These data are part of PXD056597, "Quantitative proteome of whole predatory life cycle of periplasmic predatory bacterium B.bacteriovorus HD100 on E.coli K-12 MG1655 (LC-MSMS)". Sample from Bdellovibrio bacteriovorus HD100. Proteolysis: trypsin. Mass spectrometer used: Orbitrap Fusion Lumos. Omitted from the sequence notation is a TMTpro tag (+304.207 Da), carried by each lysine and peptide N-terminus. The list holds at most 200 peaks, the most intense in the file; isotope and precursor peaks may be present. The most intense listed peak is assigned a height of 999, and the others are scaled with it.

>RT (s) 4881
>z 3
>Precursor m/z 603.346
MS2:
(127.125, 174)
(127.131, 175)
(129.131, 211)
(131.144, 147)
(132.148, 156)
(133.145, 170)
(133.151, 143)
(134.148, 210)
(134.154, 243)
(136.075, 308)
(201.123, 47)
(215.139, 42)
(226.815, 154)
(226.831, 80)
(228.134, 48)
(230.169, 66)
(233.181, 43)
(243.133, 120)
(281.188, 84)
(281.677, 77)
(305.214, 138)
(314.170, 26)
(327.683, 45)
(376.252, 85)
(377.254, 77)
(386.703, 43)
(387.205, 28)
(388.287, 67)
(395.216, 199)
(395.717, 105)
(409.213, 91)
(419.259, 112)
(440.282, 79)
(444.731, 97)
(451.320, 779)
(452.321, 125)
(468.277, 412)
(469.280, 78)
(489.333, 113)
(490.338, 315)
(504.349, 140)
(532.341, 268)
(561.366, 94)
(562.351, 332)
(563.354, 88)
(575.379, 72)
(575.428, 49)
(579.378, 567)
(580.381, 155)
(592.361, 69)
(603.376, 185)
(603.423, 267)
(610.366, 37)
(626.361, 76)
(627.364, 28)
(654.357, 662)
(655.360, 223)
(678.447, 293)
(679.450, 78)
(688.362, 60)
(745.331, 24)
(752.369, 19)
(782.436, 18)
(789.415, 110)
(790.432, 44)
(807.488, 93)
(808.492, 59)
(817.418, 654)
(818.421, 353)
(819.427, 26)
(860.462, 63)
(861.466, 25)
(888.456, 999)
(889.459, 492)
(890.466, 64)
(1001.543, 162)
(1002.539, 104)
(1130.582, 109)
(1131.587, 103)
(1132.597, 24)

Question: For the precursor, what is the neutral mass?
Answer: The m/z less the proton mass (1.00728), all multiplied by 3, is 1807.016 Da.

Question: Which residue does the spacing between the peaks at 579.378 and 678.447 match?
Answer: Gap: 99.069 | Match: valine (V) | Residue mass: 99.068

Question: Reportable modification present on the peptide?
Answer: No, there is none to report.

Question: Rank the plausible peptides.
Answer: YWYALEVQK (confidence 0.99)

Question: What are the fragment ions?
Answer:
451.320	y1
579.378	y2
678.447	y3
807.488	y4
468.277	b1
654.357	b2
817.418	b3
888.456	b4
1001.543	b5
1130.582	b6
561.366	y2-H2O
562.351	y2-NH3
281.677	y2-NH3(2+)
440.282	a1
626.361	a2
860.462	a4
215.139	internal-LE-CO
228.134	internal-VQ
243.133	internal-LE
314.170	internal-ALE
136.075	imm(Y)
305.214	whole tag
127.125	reporter ion
127.131	reporter ion
129.131	reporter ion
131.144	reporter ion
132.148	reporter ion
133.145	reporter ion
133.151	reporter ion
134.148	reporter ion
134.154	reporter ion
452.321	y1 M+1
469.280	b1 M+1
563.354	y2-NH3 M+1
580.381	y2 M+1
627.364	a2 M+1
655.360	b2 M+1
679.450	y3 M+1
808.492	y4 M+1
818.421	b3 M+1
819.427	b3 M+2
861.466	a4 M+1
889.459	b4 M+1
890.466	b4 M+2
1002.539	b5 M+1
1131.587	b6 M+1
1132.597	b6 M+2

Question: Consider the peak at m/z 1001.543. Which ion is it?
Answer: You are looking at b5 at m/z 1001.543, which corresponds to the first 5 residues (YWYAL), charge 1+.

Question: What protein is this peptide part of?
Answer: Tetratricopeptide repeat protein (Bd0043, Q6MRN2), residues 191 to 199.